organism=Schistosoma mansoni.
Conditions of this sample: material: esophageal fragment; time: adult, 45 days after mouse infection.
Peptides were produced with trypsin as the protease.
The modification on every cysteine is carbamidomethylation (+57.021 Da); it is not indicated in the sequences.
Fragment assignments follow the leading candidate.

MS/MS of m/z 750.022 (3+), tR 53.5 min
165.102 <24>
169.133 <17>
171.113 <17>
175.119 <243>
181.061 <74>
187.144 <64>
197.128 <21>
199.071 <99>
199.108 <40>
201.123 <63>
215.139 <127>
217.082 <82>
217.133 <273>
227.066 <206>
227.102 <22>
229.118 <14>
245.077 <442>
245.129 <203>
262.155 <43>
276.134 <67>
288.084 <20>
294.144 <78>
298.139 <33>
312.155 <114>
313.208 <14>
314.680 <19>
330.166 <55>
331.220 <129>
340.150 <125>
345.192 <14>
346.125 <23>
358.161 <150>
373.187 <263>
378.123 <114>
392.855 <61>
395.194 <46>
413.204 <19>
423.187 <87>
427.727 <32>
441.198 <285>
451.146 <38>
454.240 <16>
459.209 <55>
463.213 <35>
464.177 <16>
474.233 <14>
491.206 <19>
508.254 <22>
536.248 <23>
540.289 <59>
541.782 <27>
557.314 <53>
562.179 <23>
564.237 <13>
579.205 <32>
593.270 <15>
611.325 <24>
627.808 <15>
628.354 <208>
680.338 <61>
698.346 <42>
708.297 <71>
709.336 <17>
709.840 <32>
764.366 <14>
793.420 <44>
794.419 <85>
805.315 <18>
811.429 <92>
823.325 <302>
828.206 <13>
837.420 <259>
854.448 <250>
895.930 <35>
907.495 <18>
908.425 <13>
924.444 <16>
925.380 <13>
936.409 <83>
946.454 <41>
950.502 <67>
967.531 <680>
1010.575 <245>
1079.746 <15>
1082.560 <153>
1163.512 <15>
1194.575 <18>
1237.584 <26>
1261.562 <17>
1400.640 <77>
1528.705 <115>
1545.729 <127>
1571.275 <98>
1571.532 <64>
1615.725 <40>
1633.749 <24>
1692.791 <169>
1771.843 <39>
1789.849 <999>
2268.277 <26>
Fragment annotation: y1 at 175.119, y2 at 331.220, y4 at 557.314, y5 at 628.354, y5^2 at 314.680, y7 at 854.448, y7^2 at 427.727, y8 at 967.531, y9 at 1082.560, y9^2 at 541.782, y11^2 at 627.808, y12^2 at 709.336, y13 at 1545.729, y14 at 1692.791, y15 at 1789.849, b2 at 245.077, b3 at 358.161, b4 at 459.209, y2-18 at 313.208, y4-17 at 540.289, y5-17 at 611.325, y7-17 at 837.420, y8-17 at 950.502, y11-17 at 1237.584, y12-17 at 1400.640, y13-17 at 1528.705, y13-18^2 at 764.366, y15-18 at 1771.843, b2-18 at 227.066, b3-18 at 340.150, b4-18 at 441.198, a2 at 217.082, a3 at 330.166, internal TP-28 at 171.113, internal LT-28 at 187.144, internal LT-18 at 197.128, internal TP at 199.108, internal DL-28 at 201.123, internal LT at 215.139, internal PF-28 at 217.133, internal PE at 227.102, internal DL at 229.118, internal PF at 245.129, internal FQ at 276.134, internal GDD at 288.084, internal PEA at 298.139, internal PFQ at 373.187, internal PEAP at 395.194, internal YGDD at 451.146, internal APER at 454.240, internal QYGD at 464.177, internal TPFQ at 474.233, internal PFQY at 536.248, internal PFQYG at 593.270, internal PEAPER at 680.338, internal PFQYGD at 708.297
Suggested sequence: EDLTPFQYGDDIPEAPERR [high]
Modified residues: none; Formula: C98H146N26O35; Share of listed intensity explained: 74%; Bonds covered: 14 of 18; Stretches of unproven order: E1-D2, G9-D10, P13-E14, P16-E17